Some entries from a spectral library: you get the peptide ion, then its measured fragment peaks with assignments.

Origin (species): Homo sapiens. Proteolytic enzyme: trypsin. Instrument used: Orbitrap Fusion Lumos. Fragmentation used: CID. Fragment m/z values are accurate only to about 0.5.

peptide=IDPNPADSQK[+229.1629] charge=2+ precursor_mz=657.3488
[212.11]=3 b2-NH3
[376.23]=2 y1
[437.84]=8 y6++
[440.15]=2 b4
[495.08]=3
[504.32]=2 y2
[534.46]=4 y8-H2O++
[542.48]=1
[543.35]=100 y8++
[591.31]=7
[592.23]=2
[600.85]=4 y9++
[608.35]=1 b6
[609.46]=1
[635.38]=2
[639.40]=4
[648.56]=4
[706.42]=3 y4
[723.23]=3 b7
[810.27]=1 b8
[874.43]=16 y6
[875.38]=5 y6 M+1
[938.39]=1 b9
[1085.48]=1 y8
Est. probability: 0.99